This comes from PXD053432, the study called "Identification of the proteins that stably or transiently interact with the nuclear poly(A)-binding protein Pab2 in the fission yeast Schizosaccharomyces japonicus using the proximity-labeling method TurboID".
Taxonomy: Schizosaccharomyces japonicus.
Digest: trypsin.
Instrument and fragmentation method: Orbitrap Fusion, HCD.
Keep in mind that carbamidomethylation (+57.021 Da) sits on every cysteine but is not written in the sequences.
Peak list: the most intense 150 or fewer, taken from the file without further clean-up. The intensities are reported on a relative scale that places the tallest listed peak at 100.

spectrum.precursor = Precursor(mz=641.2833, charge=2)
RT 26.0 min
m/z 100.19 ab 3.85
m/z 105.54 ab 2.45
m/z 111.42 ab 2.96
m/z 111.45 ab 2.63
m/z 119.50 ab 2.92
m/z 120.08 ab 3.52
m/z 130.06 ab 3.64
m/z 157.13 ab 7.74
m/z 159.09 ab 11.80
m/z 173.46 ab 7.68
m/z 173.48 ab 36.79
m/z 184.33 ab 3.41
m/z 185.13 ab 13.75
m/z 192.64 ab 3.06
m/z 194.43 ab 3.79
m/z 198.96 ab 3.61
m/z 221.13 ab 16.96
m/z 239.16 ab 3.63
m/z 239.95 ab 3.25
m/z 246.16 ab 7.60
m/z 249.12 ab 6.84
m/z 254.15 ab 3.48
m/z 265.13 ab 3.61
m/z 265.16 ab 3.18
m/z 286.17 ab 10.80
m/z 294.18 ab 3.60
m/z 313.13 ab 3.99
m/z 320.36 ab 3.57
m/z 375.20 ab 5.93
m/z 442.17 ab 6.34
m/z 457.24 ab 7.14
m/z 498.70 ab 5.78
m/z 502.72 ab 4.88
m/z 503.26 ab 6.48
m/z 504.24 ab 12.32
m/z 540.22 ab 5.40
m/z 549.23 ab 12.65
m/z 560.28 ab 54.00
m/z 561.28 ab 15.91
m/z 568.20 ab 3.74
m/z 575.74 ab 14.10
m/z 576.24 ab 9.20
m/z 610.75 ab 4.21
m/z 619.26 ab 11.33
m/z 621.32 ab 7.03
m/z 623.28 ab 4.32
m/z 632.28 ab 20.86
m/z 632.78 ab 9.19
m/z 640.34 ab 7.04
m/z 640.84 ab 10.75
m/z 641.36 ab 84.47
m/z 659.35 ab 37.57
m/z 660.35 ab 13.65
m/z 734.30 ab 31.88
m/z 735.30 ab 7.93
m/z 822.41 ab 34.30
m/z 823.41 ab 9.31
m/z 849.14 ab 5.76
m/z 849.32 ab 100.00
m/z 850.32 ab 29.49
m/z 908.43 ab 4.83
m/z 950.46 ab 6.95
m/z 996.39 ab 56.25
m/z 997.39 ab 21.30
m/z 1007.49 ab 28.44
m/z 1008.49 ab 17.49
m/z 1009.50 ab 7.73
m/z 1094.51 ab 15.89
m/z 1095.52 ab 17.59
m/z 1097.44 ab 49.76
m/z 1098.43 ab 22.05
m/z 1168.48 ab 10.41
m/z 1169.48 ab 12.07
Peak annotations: y2 +AR 246.16; y3 +E 375.20; y4 +E 504.24; y5 +D 619.26; y6 +D 734.30; y7 +D 849.32; y8 +F 996.39; y8++ 498.70; y9 +T 1097.44; y9++ 549.23; y10 +A 1168.48; b2 +LA 185.13; b3 +T 286.17; y9-H2O++ 540.22; y10-H2O++ 575.74; a2 157.13; precursor-H2O++ 632.28; int TF-CO 221.13; int TF 249.12; immonium F 120.08; y10-H2O++ isotope 576.24; precursor-H2O++ isotope 632.78; y6 isotope 735.30; y7 isotope 850.32; y8 isotope 997.39; y9 isotope 1098.43; y10 isotope 1169.48
Call: LATFDDDEEAR (prob. 0.99)
Mods: none
Formula: C53H80N14O23
Cleavages seen: 9 of 10
Protein: U1 snRNP-associated protein Usp107 (usp107, B6K634)
Position in protein: 448-458
Species: Schizosaccharomyces japonicus
Neutral mass: 1280.552 Da
Residues whose order the peaks leave open: A10-R11